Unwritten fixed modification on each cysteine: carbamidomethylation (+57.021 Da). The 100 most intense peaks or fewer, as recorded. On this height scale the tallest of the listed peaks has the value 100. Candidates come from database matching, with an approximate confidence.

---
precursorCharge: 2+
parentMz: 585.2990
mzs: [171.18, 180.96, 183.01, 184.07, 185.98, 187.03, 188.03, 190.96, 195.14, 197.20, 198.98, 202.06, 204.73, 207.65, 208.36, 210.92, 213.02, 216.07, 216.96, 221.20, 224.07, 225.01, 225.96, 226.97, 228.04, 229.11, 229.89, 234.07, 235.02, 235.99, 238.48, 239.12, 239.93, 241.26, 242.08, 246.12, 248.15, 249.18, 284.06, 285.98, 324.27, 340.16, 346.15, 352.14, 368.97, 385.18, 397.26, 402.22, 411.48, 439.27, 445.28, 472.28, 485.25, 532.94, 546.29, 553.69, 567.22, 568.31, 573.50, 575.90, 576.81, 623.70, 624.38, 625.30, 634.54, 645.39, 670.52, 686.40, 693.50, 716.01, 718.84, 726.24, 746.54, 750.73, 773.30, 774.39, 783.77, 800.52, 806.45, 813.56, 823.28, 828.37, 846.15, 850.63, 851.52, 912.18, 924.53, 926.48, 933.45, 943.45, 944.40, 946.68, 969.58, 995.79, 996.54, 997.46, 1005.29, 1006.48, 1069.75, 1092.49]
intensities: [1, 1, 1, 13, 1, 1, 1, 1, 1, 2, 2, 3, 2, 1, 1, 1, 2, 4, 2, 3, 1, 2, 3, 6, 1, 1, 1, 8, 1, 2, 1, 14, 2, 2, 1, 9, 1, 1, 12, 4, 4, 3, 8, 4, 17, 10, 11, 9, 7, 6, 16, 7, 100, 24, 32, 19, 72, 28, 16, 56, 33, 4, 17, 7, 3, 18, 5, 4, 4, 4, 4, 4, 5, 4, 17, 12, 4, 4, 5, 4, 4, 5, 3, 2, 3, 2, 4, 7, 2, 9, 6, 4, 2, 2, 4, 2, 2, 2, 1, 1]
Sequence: (+26)-AEGLQVGQDAR (prob. 0.85) / another sequence or form (prob. 0.15)
Calculated monoisotopic mass: 1168.5836 Da; Explained intensity: 27%; Bonds covered: 6 of 10; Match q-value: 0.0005
Assignments: 226.97 (b2), 246.12 (y2), 284.06 (b3), 397.26 (b4), 546.29 (y5), 575.90 (parent-18^2), 624.38 (b6), 625.30 (b6 isotope), 645.39 (y6), 773.30 (y7), 924.53 (b9), 926.48 (y9-17), 943.45 (y9), 944.40 (y9 isotope)

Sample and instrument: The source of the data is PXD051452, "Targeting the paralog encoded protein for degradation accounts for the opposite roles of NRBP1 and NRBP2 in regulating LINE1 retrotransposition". The sample was obtained from Homo sapiens. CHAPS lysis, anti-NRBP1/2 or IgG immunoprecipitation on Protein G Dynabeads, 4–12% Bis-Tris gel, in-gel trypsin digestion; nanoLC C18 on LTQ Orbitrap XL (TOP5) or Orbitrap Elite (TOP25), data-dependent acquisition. Sample details: strain: MCF-7; material: cells; extract: immunoprecipitate, in-gel trypsin digest. Proteolysis was carried out with trypsin. The fragment scans are low resolution (about ±0.5 m/z).